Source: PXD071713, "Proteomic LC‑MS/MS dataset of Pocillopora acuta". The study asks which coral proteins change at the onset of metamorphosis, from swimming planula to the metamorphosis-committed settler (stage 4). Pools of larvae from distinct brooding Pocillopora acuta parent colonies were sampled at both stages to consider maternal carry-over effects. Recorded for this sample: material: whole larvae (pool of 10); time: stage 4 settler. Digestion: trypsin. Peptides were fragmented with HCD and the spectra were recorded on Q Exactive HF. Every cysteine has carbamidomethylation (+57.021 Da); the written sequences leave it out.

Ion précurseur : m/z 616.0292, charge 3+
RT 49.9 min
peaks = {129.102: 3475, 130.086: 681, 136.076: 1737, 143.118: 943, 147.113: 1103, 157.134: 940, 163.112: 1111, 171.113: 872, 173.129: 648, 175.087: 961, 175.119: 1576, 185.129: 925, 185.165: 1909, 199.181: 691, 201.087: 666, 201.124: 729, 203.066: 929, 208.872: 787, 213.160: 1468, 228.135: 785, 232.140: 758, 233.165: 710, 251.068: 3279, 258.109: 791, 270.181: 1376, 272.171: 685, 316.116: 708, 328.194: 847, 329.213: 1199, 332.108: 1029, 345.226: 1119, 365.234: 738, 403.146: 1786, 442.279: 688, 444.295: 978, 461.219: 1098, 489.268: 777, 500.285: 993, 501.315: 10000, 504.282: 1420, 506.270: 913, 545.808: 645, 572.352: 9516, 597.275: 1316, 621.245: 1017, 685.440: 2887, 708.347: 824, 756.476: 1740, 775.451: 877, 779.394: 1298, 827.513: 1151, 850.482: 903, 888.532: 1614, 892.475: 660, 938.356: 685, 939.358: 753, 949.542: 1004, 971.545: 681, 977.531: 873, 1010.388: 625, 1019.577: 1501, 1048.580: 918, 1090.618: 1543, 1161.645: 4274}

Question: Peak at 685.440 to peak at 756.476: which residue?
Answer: Here the gap is 71.036, a match for alanine (A) with its residue mass of 71.037.

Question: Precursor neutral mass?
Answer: 1845.066 Da, calculated as (m/z − 1.00728) × 3.

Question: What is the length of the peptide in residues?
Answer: Residue count: 19.

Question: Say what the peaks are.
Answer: 175.119 = y1 +R, 232.140 = y2 +G, 345.226 = y3 +I, 444.295 = y4 +V, 501.315 = y5 +G, 572.352 = y6 +A, 685.440 = y7 +I, 756.476 = y8 +A, 827.513 = y9 +A, 270.181 = b3 +GVI, 775.451 = b8, 888.532 = b9 +L, 1019.577 = b10 +M, 1090.618 = b11 +A, 545.808 = b11^2, 1161.645 = b12 +A, 328.194 = y3-NH3, 129.102 = a2, 143.118 = int. IG-CO, 157.134 = int. AL-CO, 171.113 = int. IG, 185.129 = int. AL, 185.165 = int. VI-CO, 213.160 = int. VI, 228.135 = int. AGV, 506.270 = int. PHSAL

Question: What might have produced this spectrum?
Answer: GVIIPHSALMAAIAGVIGR
Match probability: 99%